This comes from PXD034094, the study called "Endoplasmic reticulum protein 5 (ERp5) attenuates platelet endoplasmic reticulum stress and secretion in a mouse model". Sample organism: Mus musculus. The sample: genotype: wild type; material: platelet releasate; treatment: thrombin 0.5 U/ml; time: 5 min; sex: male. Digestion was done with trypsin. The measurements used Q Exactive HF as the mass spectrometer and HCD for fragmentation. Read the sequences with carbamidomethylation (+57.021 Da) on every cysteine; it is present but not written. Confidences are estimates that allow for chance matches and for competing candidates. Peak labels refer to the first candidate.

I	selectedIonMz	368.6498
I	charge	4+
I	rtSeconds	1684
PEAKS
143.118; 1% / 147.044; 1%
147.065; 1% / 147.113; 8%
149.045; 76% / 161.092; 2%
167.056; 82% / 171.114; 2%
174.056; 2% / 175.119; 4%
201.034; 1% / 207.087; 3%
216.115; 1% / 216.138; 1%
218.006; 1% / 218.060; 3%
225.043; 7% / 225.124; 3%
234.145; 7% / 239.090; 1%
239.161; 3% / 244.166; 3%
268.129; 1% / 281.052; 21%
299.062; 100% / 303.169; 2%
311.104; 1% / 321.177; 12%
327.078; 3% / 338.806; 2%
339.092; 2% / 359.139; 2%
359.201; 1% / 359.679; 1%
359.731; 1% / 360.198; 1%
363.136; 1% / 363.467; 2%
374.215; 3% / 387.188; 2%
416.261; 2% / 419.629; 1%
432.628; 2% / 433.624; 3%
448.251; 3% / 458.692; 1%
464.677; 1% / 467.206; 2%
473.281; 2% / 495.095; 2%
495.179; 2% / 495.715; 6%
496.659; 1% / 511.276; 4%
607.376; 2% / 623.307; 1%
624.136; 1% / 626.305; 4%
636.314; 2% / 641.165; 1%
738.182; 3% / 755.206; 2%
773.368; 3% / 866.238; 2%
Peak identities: {"y1": 147.113, "y2": 234.145, "y3": 321.177, "y3++": 161.092, "b2": 311.104, "b4": 624.136, "b5": 738.182, "b6": 866.238, "y3-H2O": 303.169}
Match: YM[Oxidation]CENQATISSK plus an aluminium ion in place of three protons (+23.958 Da), site not determined
Estimated confidence: low
Neutral mass: 1470.570 Da